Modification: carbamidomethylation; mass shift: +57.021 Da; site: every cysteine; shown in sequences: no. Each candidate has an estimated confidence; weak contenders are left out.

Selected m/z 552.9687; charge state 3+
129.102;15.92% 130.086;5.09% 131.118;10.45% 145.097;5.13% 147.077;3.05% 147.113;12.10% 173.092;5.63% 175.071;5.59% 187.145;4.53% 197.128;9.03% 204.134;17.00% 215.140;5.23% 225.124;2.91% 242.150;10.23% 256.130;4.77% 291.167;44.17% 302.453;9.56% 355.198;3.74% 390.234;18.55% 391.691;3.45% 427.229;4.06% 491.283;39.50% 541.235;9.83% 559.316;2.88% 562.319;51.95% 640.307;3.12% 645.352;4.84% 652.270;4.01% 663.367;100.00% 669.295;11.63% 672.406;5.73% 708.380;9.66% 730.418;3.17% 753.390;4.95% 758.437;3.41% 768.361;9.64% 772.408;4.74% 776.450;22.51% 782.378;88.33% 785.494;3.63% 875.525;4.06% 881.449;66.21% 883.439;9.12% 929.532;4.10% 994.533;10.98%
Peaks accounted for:
147.113,y1+
204.134,y2+
291.167,y3+
390.234,y4+
491.283,y5+
562.319,y6+
663.367,y7+
776.450,y8+
875.525,y9+
708.380,y14++
772.408,y15++
242.150,b2+
782.378,b7+
391.691,b7++
881.449,b8+
994.533,b9+
129.102,y1-H2O+
130.086,y1-NH3+
645.352,y7-H2O+
758.437,y8-H2O+
225.124,b2-NH3+
145.097,internal TA-CO
173.092,internal TA
187.145,internal LT-CO
197.128,internal LT-H2O
215.140,internal LT
Best match: LQDRGPDVLTATVSGK, 99%
Modified residues: none; Calculated monoisotopic mass: 1655.8842 Da; Backbone bonds with an ion: 11 of 15; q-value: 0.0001; Taxon: Homo sapiens; Stretches of unproven order: D3-D7

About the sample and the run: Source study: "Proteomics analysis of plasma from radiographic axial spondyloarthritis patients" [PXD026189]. The material is from Homo sapiens. Enzymatic digestion was performed using trypsin. Instrument for these spectra: Q Exactive HF.